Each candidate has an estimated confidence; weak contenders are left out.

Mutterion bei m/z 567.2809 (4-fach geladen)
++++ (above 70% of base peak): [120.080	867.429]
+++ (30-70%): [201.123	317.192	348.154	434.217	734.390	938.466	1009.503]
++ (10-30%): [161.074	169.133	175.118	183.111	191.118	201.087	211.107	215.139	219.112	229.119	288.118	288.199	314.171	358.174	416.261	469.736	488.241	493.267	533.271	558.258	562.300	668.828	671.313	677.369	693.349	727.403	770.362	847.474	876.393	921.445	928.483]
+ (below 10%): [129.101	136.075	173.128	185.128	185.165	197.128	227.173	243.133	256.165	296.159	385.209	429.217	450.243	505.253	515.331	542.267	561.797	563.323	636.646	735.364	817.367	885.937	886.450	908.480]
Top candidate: GMAVHSFSIGVDHNSPDVVAAR
Posterior probability: 99%
Formula: C97H152N30O31S
Calculated monoisotopic mass: 2265.0960 Da
Error: -0.7 ppm
Bond coverage: 12 of 21
From protein: Asparagine synthetase [glutamine-hydrolyzing] (asns-2, Q21463)
Protein positions: 257-278
Neutral mass: 2265.094 Da
Annotation:
- 120.080: imm. F
- 317.192: y3
- 416.261: y4
- 668.828: y13^2
- 876.393: b17^2
- 175.118: y1
- 693.349: y20^3
- 161.074: a2
- 928.483: y9
- 770.362: b15^2
- 314.171: internal DVV
- 727.403: y7
- 533.271: y10^2
- 515.331: y5
- 636.646: y18^3
- 385.209: internal IGVD
- 885.937: y17^2
- 817.367: b8

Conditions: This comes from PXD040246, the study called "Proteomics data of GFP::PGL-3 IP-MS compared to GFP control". The sample was prepared from Caenorhabditis elegans. Immunoprecipitation-mass spectrometry was used to identify protein components of PGL granules in heat-stressed Caenorhabditis elegans embryos. GFP::PGL-3 was pulled down with GFP-Trap beads from extracts of embryos grown at 26 °C and compared with a GFP-only control pull-down. Sample conditions: material: embryos; treatment: heat stress (26 °C); extract: GFP-Trap immunoprecipitation. Enzyme: trypsin. Precursors were fragmented using HCD; instrument: Orbitrap Exploris 480.